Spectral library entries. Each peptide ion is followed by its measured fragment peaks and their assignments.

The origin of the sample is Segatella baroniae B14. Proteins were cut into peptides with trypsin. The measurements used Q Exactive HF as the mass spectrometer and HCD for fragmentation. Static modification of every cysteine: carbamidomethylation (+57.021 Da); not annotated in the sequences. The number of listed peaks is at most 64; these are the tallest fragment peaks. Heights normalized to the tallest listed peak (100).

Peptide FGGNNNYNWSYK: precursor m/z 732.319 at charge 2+
120.081 [100] immonium F
397.207 [55] y3
697.330 [39] y5
860.393 [38] y6
583.287 [35] y4
310.176 [33] y2
147.113 [32] y1
205.097 [24] b2
974.437 [24] y7
129.102 [17] y1-H2O
130.086 [17] y1-NH3
1088.475 [16] y8
136.076 [16] immonium Y
1316.564 [13] y11
177.102 [12] a2
331.139 [11]
130.065 [11]
262.118 [10] b3
570.194 [10]
257.091 [9]
229.093 [9] NN internal
1299.534 [9]
217.097 [9]
587.220 [8] b6-NH3
473.176 [8] b5-NH3
103.054 [7]
376.161 [7] b4
1071.458 [7] y8-NH3
542.199 [7]
456.151 [6]
1259.542 [6] y10
159.091 [6] immonium W
957.414 [6] y7-NH3
680.303 [6] y5-NH3
428.156 [6]
223.107 [6]
392.156 [5] NNY internal
490.203 [5] b5
278.113 [5] NY internal
326.109 [5]
301.129 [5] NW internal
1242.512 [5] y10-NH3
750.285 [5] b7-NH3
445.183 [5]
525.171 [5]
343.134 [5] NNN internal
553.164 [5]
604.246 [4] b6
533.212 [4]
172.071 [4] GN internal
705.262 [4]
714.360 [4]
1202.522 [4] y9
127.050 [4]
423.125 [4]
723.810 [4] precursor-NH3++
603.327 [4]
613.254 [4]
370.149 [3]
641.764 [3]
940.382 [3]
506.201 [3] NNNY internal
633.245 [3]
440.150 [3]
Probability correct: 99%

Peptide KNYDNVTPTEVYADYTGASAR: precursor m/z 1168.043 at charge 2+
1500.695 [100] y14
1601.743 [48] y15
725.356 [27] y7
1104.604 [24]
835.393 [22] b7
1074.483 [17] y10
734.345 [14] b6
521.234 [14] b4
1159.537 [14] precursor-NH3++
1814.863 [13] y17
1173.551 [12] y11
818.370 [10] b7-NH3
717.320 [10] b6-NH3
1700.812 [9] y16
911.419 [9] y9
618.250 [9] b5-NH3
1557.718 [8]
706.350 [8] a6
1159.053 [6]
817.383 [6] b7-H2O
840.384 [6] y8
1302.594 [5] y12
1929.887 [5] y18
562.296 [5] y6
801.347 [5]
461.245 [5] y5
166.738 [4]
1403.641 [4] y13
1160.511 [4]
2092.937 [4] y19
1816.819 [4]
800.357 [4]
689.324 [4]
635.278 [4] b5
807.397 [4] a7
1482.687 [4] y14-H2O
1261.604 [4] b11
1610.729 [4] b14
606.250 [4]
406.209 [3] b3
393.138 [3] NYD internal
790.375 [3]
166.849 [3]
1583.728 [3] y15-H2O
504.207 [3] b4-NH3
1162.534 [3] b10
243.145 [3] b2
226.118 [3] b2-NH3
601.225 [2]
700.294 [2]
1146.522 [2]
716.339 [2] b6-H2O
278.113 [2] NY internal
175.119 [2] y1
1150.533 [2]
388.197 [2] b3-H2O
507.181 [2] NYDN internal
333.187 [2] y3
177.965 [2]
389.181 [2] b3-NH3
1146.038 [2]
589.222 [2]
773.347 [2]
1556.770 [2]
Probability correct: 98%

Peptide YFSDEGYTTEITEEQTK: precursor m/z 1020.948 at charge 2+
1179.571 [100] y10
283.143 [80] a2
1399.656 [73] y12
735.350 [72] y6
1078.523 [58] y9
1730.758 [46] y15
848.436 [42] y7
977.477 [33] y8
1342.633 [32] y11
311.138 [30] b2
505.261 [27] y4
634.304 [23] y5
1528.700 [22] y13
1643.724 [20] y14
513.197 [12] b4
376.218 [12] y3
332.109 [11] SDE internal
495.181 [11] b4-H2O
350.134 [11] FSD internal
1161.564 [10] y10-H2O
203.066 [9] SD internal
359.193 [9] y3-NH3
248.160 [9] y2
358.208 [9] y3-H2O
1381.651 [9] y12-H2O
487.250 [9] y4-H2O
681.249 [9] b6-H2O
398.170 [8] b3
1510.693 [8] y13-H2O
524.197 [8]
479.177 [7] FSDE internal
614.245 [7] a5
1712.738 [7] y15-H2O
389.129 [7] SDEG internal
534.181 [7]
302.098 [7] DEG internal
699.257 [7] b6
552.193 [7]
642.240 [7] b5
654.235 [6]
597.218 [6]
834.330 [6] a7
245.076 [6] DE internal
959.466 [6] y8-H2O
671.267 [5] a6
717.338 [5] y6-H2O
653.243 [5]
1060.507 [5] y9-H2O
616.292 [5] y5-H2O
371.118 [5]
1382.629 [5] y12-NH3
865.318 [5]
596.234 [5]
467.182 [4]
844.311 [4] b7-H2O
1162.551 [4] y10-NH3
624.226 [4] b5-H2O
862.319 [4] b7
367.163 [4]
516.220 [4]
235.107 [4] FS internal
488.188 [4]
1324.632 [4] y11-H2O
816.317 [4]
Probability correct: 99%

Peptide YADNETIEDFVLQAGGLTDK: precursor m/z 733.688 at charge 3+
661.351 [100] y7
902.494 [87] y9
590.315 [80] y6
772.390 [55] y8-NH3
789.417 [48] y8
1051.421 [47] b9
363.187 [30] y3
533.296 [19] y5
1198.493 [18] b10
1001.561 [17] y10
771.407 [15]
593.217 [15] b5
807.355 [15] b7
262.140 [14] y2
242.150 [14] LQ internal
694.268 [13] b6
1181.475 [12] b10-H2O iso1
235.108 [11] b2
676.256 [11] b6-H2O
1034.411 [10]
1180.481 [9] b10-H2O
867.449 [9]
677.243 [9] b6-NH3
382.209 [8]
790.325 [8] b7-NH3
1033.398 [8]
476.275 [7] y4
659.231 [7]
227.067 [7] ED-H2O internal
386.203 [7] y8-H2O++
245.076 [7] ED internal
1297.558 [6] b11
207.113 [6] a2
244.092 [6] NE internal
919.375 [6] b8-NH3
215.138 [6] TI internal
936.390 [5] b8
643.327 [5]
1392.698 [5] y13
225.123 [5]
626.281 [5]
459.211 [5] TIED internal
271.175 [5]
711.322 [5]
758.424 [5]
1280.535 [5] b11-NH3
1148.624 [5] y11
1024.508 [5]
430.156 [5] ADNE internal
576.195 [5] b5-NH3
297.119 [5]
868.462 [5]
774.386 [5]
187.143 [4] TI-CO internal
754.368 [4]
327.128 [4]
702.301 [4]
511.250 [4]
515.247 [4]
572.303 [4] y6-H2O
358.160 [4] IED internal
350.135 [4] b3
1279.565 [4]
299.171 [4] AGGL internal
Probability correct: 99%

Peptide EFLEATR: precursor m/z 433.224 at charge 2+
86.097 [100] immonium L/I
476.246 [52] y4
347.203 [42] y3
249.123 [31] a2
589.331 [30] y5
72.081 [29]
231.113 [24]
120.081 [24] immonium F
175.119 [14] y1
458.236 [11] y4-H2O
276.166 [10] y2
129.102 [9]
233.165 [8]
243.134 [8] LE internal
277.118 [7] b2
102.055 [7] a1
84.045 [6] immonium E-H2O
259.108 [6] b2-H2O
117.103 [6]
402.246 [6]
215.139 [6] LE-CO internal
228.134 [5]
136.076 [5]
291.166 [5]
637.361 [5]
147.113 [4]
753.360 [4]
84.081 [4]
259.141 [4] y2-NH3
606.292 [4]
158.092 [4] y1-NH3
70.066 [3]
101.071 [3]
186.091 [3]
372.190 [3] b3-H2O
130.086 [3]
295.169 [3] y5++
374.210 [3]
636.360 [3]
530.305 [3]
513.276 [2]
69.071 [2]
349.191 [2]
330.176 [2] y3-NH3
331.209 [2]
261.199 [2]
405.177 [2]
235.144 [2]
211.108 [2]
74.061 [2] immonium T
204.134 [2]
204.103 [2]
391.240 [2]
390.238 [2]
523.272 [2]
603.335 [2]
344.196 [2]
736.398 [2] y6
112.087 [2] immonium R-NH3
261.163 [2]
748.397 [2]
258.109 [2]
218.151 [2]
260.196 [1]
Probability correct: 99%

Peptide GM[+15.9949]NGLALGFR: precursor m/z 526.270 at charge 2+
124.039 [100]
563.329 [91] y5
847.477 [68] y8
86.097 [58] immonium L/I
379.208 [50] y3
492.292 [47] y4
188.037 [44]
205.064 [36] b2
733.435 [35] y7
175.119 [23] y1
676.413 [21] y6
494.272 [20] precursor-CH4SO++
141.066 [18] b2-CH4SO
113.071 [17]
120.081 [15] immonium F
830.452 [13] y8-NH3
485.759 [12]
158.092 [11] y1-NH3
255.108 [10] b3-CH4SO
444.190 [10]
362.182 [10] y3-NH3
380.196 [10]
408.186 [9]
295.103 [8]
129.102 [8]
136.076 [8]
376.128 [7] b4
84.081 [7]
319.106 [7] b3
461.217 [6]
147.112 [6]
322.187 [6] y2
285.156 [6] NGL internal
110.072 [5]
345.154 [5]
172.071 [5] NG internal
479.224 [5]
475.266 [5] y4-NH3
790.392 [5]
273.127 [5]
238.082 [4]
387.167 [4]
274.187 [4]
87.056 [4] immonium N
812.441 [4]
472.186 [4] b5-NH3
363.165 [4]
305.161 [4] y2-NH3
130.086 [4]
242.149 [4] GLA internal
233.164 [4]
359.102 [4] b4-NH3
312.128 [4] b4-CH4SO
262.085 [3] M[+15.9949]N internal
156.077 [3]
356.194 [3] NGLA internal
344.168 [3]
813.429 [3] b9-CH4SO
789.390 [3]
515.229 [3]
88.040 [3]
601.304 [3]
213.099 [3]
457.248 [3]
Probability correct: 99%